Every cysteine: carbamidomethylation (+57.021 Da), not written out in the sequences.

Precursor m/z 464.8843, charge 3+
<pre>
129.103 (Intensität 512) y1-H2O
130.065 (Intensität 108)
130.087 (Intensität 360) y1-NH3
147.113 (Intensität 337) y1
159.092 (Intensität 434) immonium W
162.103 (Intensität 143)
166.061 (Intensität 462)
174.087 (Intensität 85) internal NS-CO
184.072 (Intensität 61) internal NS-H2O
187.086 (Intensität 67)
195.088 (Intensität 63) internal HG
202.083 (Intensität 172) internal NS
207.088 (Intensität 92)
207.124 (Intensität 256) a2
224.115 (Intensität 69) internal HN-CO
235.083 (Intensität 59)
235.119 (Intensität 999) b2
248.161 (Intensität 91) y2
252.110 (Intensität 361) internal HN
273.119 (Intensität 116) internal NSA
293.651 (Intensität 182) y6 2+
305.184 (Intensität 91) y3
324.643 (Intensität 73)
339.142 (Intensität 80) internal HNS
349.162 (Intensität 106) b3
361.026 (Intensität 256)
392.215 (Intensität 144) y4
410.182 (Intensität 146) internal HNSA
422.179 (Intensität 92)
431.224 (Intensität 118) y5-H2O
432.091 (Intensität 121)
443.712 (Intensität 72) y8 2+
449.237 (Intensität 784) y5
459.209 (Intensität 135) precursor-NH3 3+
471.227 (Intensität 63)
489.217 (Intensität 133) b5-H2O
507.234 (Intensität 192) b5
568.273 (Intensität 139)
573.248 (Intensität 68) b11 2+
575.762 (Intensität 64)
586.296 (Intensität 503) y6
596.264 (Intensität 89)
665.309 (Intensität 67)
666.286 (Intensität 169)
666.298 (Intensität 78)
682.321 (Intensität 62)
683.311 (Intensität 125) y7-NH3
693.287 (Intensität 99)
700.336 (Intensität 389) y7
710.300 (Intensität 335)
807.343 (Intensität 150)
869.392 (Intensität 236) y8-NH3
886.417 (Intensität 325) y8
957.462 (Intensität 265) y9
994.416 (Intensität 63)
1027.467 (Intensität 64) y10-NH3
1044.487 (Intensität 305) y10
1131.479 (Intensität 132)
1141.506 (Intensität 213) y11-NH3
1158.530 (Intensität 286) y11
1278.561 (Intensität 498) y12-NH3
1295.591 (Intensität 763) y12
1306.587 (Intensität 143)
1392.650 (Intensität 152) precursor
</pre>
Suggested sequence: PHNSAWNHGSGTK (confidence 99%)
Modifications: none | Explained intensity: 77% | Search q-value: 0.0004 | Taxon: Trichoplusia ni | Order not shown by the fragments: none

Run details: Organisms in this study: Spodoptera frugiperda and Trichoplusia ni. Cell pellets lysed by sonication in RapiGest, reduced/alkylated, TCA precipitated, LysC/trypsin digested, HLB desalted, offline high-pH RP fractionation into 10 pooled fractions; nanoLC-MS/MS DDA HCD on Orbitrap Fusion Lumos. Sample details: strain: High Five; material: cells; extract: tryptic peptides, high pH reversed-phase prefractionated; method: MaxQuant Andromeda peak list, HCD FTMS. The enzyme used for digestion was trypsin. Multiply charged fragments may be listed at their singly charged m/z, since the data were charge-deconvoluted.